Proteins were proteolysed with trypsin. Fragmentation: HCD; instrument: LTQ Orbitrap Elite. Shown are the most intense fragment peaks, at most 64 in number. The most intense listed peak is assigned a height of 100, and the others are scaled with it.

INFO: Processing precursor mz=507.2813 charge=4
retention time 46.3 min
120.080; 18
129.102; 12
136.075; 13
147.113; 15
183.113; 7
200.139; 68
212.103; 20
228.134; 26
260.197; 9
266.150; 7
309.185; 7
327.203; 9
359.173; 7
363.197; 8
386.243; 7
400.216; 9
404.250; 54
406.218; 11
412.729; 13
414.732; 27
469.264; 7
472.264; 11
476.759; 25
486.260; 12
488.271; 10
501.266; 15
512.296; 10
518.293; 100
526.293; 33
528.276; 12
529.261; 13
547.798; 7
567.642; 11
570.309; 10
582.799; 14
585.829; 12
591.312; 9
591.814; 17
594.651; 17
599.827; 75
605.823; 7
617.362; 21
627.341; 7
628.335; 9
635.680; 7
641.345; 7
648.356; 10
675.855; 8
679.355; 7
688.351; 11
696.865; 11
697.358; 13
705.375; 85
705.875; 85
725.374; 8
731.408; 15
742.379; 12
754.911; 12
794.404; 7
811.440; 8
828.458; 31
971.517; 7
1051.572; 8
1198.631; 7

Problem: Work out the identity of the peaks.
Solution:
518.293,y_5
705.875,b_12++ iso1
705.375,b_12++
599.827,b_10++
200.139,a_2
404.250,y_4
526.293,b_9++
828.458,y_8
414.732,y_8++
228.134,b_2
476.759,b_8++
617.362,y_6
212.103,int(PN)
120.080,imm. F
147.113,y_1
731.408,y_7
501.266,y_5-NH3
129.102,y_1-H2O
754.911,b_13++
406.218,y_8-NH3++
696.865,b_12-NH3++
488.271,y_9++
648.356,b_11++
260.197,y_2
400.216,b_10+++
327.203,b_3
591.312,b_10-NH3++
1051.572,b_9
309.185,y_6++
627.341,b_17+++
386.243,y_4-H2O
359.173,int(FPN)

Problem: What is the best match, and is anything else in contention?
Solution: NLVTHLHHVFPNVNGSIK, very high, 99%